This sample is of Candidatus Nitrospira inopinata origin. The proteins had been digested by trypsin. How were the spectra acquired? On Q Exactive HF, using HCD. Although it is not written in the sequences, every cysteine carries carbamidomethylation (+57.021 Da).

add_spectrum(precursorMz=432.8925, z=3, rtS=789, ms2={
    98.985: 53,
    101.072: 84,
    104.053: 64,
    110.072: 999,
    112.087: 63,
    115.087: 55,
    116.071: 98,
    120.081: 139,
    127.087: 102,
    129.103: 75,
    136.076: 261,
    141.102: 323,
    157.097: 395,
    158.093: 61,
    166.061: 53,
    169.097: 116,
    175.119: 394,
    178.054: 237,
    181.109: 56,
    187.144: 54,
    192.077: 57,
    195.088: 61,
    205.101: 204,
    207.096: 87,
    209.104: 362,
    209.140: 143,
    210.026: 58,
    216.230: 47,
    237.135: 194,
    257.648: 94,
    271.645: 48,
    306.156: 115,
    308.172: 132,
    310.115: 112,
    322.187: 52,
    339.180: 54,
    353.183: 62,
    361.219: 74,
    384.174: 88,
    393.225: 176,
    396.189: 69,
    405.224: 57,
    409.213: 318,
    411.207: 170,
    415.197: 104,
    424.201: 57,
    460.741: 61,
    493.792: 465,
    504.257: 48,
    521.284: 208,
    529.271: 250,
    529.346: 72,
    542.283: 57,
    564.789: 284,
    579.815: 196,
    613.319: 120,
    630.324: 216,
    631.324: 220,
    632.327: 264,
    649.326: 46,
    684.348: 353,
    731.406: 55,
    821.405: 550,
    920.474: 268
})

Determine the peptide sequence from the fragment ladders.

Taking the precursor at m/z 432.8925 with its charge of 3+, we get a neutral mass of 1295.656 Da.

y ladder as read from the C-terminus, with water plus a proton (19.018) as the base:
y1 175.119: +156.101 = R
y2 322.187: +147.068 = F
y3 393.225: +71.038 = A
y4 521.284: +128.059 = Q
y5 684.348: +163.064 = Y
y6 821.405: +137.057 = H
y7 920.474: +99.069 = V
From the last y ion to the whole peptide (MH+): 376.19 = a stretch of undetermined residues

The b ions, taken from the N-terminus, build up from a proton (1.007):
b2 169.097: +168.090 = a gap, perhaps A + P
b? 613.319: +444.222 = a stretch of undetermined residues

Given the precursor mass, the b ion at 169.097 and the y ion at 920.474 break bonds that are 208.10 apart: a gap, perhaps A + H

Result: [168.090 Da][208.10 Da]VHYQAFR, incomplete where a mass is shown.

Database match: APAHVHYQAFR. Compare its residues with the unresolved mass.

168.090 Da is AP, whose residues add up to 168.090.
208.10 Da is AH, whose residues add up to 208.096.
The whole peptide comes to 1295.652 Da, against 1295.656 measured.

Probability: 0.99
Annotated peaks: 175.119: y1; 322.187: y2; 393.225: y3; 521.284: y4; 684.348: y5; 821.405: y6; 411.207: y6(2+); 920.474: y7; 460.741: y7(2+); 529.271: y8(2+); 353.183: y8(3+); 564.789: y9(2+); 409.213: y10(3+); 169.097: b2; 613.319: b6; 158.093: y1-17; 504.257: y4-17; 141.102: a2; 181.109: internal-AH-28; 209.104: internal-AH; 209.140: internal-HV-28; 237.135: internal-HV; 306.156: internal-PAH; 308.172: internal-AHV; 405.224: internal-PAHV; 542.283: internal-PAHVH; 101.072: imm(Q); 110.072: imm(H); 112.087: imm(R-17); 120.081: imm(F); 136.076: imm(Y)